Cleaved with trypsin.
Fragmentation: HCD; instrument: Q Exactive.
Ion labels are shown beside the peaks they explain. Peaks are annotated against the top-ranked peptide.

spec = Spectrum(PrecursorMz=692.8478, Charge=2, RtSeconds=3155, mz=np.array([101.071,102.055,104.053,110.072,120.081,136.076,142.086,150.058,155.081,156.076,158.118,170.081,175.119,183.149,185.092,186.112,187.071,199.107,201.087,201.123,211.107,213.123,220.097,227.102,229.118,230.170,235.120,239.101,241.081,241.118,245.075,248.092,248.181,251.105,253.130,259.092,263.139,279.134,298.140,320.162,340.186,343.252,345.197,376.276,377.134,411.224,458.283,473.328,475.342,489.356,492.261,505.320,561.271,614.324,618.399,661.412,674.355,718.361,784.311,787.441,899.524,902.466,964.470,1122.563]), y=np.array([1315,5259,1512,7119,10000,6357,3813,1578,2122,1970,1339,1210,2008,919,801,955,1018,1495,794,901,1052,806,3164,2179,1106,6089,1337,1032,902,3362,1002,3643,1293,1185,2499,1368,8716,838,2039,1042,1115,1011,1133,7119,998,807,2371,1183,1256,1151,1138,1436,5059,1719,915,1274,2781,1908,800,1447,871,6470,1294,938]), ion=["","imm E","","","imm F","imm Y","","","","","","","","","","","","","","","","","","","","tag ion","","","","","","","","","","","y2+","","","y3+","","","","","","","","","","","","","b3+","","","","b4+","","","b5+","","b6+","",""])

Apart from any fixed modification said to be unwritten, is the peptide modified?
Yes. To report: a TMT 6/10/11-plex tag on the N-terminus.

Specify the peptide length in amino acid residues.
A total of 10 residues.

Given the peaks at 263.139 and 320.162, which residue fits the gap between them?
Measured gap 57.023 versus residue mass 57.021: a match to glycine (G).

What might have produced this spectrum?
(+229.16)-SEDLLDYGPF
How sure: almost certain, 99%

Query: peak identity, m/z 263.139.
At m/z 263.139: y2+, corresponding to the last 2 residues (PF), charge 1+.

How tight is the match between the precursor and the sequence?
Taking 692.8453 as the calculated m/z, the error equals +3.6 ppm.

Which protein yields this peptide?
Dolichyl-diphosphooligosaccharide--protein glycosyltransferase subunit 1 (RPN1, P04843), residues 194 to 203.

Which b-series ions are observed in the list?
b3, b4, b5 and b6.